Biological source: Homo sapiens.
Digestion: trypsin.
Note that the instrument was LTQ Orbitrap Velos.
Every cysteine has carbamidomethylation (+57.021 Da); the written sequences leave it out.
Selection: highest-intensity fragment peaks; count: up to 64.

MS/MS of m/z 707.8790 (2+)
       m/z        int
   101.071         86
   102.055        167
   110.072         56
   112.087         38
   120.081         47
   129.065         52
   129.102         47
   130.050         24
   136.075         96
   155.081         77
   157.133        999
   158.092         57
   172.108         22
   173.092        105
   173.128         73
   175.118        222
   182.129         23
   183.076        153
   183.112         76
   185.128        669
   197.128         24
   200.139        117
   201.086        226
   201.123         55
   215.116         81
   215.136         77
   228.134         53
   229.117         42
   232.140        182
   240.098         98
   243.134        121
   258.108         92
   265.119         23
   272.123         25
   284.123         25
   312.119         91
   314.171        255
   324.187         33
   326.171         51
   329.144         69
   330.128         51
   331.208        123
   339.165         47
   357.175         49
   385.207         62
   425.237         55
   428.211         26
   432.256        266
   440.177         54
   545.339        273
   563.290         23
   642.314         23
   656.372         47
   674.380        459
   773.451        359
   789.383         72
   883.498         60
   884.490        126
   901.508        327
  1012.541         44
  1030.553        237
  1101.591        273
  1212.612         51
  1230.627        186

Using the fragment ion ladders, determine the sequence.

The neutral mass of the precursor (m/z 707.8790, 2+) is 1413.743 Da.

y fragments, read from the C-terminus, starting with one water and one proton (19.018):
y1 175.118: +156.100 = R
y2 232.140: +57.022 = G
y3 331.208: +99.068 = V
y4 432.256: +101.048 = T
y5 545.339: +113.083 = L/I
y6 674.380: +129.041 = E
y7 773.451: +99.071 = V
y8 901.508: +128.057 = Q
y9 1030.553: +129.045 = E
y10 1101.591: +71.038 = A
y11 1230.627: +129.036 = E
Mass difference, last y ion to MH+: 184.12 = possibly A + L/I

The b-ion series, read from the N-terminus, with a start of 1.007 (one proton):
b2 185.128: +184.121 = possibly A + L/I
b3 314.171: +129.043 = E
b4 385.207: +71.036 = A
b6 642.314: +257.107 = possibly A + W, or E + Q

Partial sequence: [184.121]EAEQVELTVGR. L is written for L/I.

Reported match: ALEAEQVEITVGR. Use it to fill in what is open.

The gap of 184.121 is AL, calculated 184.121.
Peptide mass: 1413.746 Da (calculated).

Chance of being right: 0.99
Interpreted peaks: 101.071 -> immonium Q | 102.055 -> immonium E | 112.087 -> immonium R-17 | 157.133 -> a2 | 158.092 -> y1-17 | 173.092 -> int EA-28 | 173.128 -> int TV-28 | 175.118 -> y1 | 183.076 -> int EA-18 | 183.112 -> int TV-18 | 185.128 -> b2 | 200.139 -> int QV-28 | 201.086 -> int EA | 201.123 -> int TV | 215.116 -> y2-17 | 228.134 -> int QV | 229.117 -> int VE | 232.140 -> y2 | 240.098 -> int EQ-18 | 243.134 -> int LE | 258.108 -> int EQ | 312.119 -> int EAE-18 | 314.171 -> b3 | 329.144 -> int AEQ | 330.128 -> int EAE | 331.208 -> y3 | 339.165 -> int EQV-18 | 357.175 -> int EQV | 385.207 -> b4 | 428.211 -> int AEQV | 432.256 -> y4 | 545.339 -> y5 | 642.314 -> b6 | 656.372 -> y6-18 | 674.380 -> y6 | 773.451 -> y7 | 883.498 -> y8-18 | 884.490 -> y8-17 | 901.508 -> y8 | 1012.541 -> y9-18 | 1030.553 -> y9 | 1101.591 -> y10 | 1212.612 -> y11-18 | 1230.627 -> y11